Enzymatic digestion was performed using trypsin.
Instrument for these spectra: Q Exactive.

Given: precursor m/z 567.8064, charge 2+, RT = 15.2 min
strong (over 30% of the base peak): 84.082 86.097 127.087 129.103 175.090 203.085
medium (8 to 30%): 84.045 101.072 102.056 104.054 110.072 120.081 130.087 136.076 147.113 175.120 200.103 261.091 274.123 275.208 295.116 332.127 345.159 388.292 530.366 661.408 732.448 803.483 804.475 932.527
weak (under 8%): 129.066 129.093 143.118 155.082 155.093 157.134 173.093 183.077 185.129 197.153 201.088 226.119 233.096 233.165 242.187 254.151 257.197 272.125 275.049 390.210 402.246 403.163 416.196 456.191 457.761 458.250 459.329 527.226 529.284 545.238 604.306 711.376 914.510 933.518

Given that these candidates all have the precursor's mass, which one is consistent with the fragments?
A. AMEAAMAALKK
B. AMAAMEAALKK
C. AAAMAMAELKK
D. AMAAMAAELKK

The answer is AMEAAMAALKK, option A. Ion matches (b and y): 13 for A, 9 for B, 5 for C and 7 for D.

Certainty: 0.99
Fragment matches:
ion	m/z
immonium E-H2O	84.045
immonium K-NH3	84.082
immonium L/I	86.097
immonium E	102.056
immonium M	104.054
y1-H2O	129.103
y1-NH3	130.087
y1	147.113
internal-AL-CO	157.134
internal-EA-CO	173.093
a2	175.090
internal-EA-H2O	183.077
internal-AL	185.129
internal-EA	201.088
b2	203.085
internal-ME-CO	233.096
internal-LK	242.187
y2-H2O	257.197
internal-ME	261.091
internal-EAA	272.125
internal-AAM	274.123
y2	275.208
b3	332.127
internal-AAMA	345.159
y3	388.292
y8(2+)	402.246
b4	403.163
b5-H2O	456.191
y9-H2O(2+)	457.761
y9-NH3(2+)	458.250
y4	459.329
y5	530.366
y6	661.408
y7	732.448
y8	803.483
y9-H2O	914.510
y9	932.527